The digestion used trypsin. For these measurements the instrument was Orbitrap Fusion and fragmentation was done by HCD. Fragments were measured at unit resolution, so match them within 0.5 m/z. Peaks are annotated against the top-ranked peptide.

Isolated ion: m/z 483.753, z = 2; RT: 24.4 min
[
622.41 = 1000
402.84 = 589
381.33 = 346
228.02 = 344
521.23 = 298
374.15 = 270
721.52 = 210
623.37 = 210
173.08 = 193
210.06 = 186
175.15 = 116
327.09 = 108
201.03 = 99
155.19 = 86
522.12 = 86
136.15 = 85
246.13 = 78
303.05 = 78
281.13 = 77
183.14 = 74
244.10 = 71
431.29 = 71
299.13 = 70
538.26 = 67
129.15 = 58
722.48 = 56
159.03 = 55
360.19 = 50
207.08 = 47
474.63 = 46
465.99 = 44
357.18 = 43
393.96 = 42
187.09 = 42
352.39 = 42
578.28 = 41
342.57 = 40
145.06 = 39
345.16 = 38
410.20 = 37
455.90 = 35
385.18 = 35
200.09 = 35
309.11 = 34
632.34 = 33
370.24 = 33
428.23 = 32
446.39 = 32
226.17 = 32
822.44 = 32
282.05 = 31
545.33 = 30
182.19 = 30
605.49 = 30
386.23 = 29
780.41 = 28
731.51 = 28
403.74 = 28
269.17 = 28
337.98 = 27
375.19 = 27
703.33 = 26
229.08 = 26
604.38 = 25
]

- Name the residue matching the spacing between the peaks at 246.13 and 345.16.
  Measured gap 99.03 versus residue mass 99.07: a match to valine (V).

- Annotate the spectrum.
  [(145.06, "b2"), (175.15, "y1"), (228.02, "b3-H2O"), (246.13, "b3"), (327.09, "b4-H2O"), (345.16, "b4"), (357.18, "y3-NH3"), (374.15, "y3"), (375.19, "y3+i"), (402.84, "y7-H2O(2+)"), (428.23, "b5-H2O"), (521.23, "y4"), (522.12, "y4+i"), (604.38, "y5-H2O"), (622.41, "y5"), (623.37, "y5+i"), (703.33, "y6-H2O"), (721.52, "y6"), (722.48, "y6+i"), (822.44, "y7")]

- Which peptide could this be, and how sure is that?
  1. GSTVTFAQR (0.99)

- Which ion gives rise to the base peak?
  What appears at m/z 622.41 is y5, namely the last 5 residues (TFAQR), charge 1+.

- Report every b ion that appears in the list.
  b2, b3 and b4.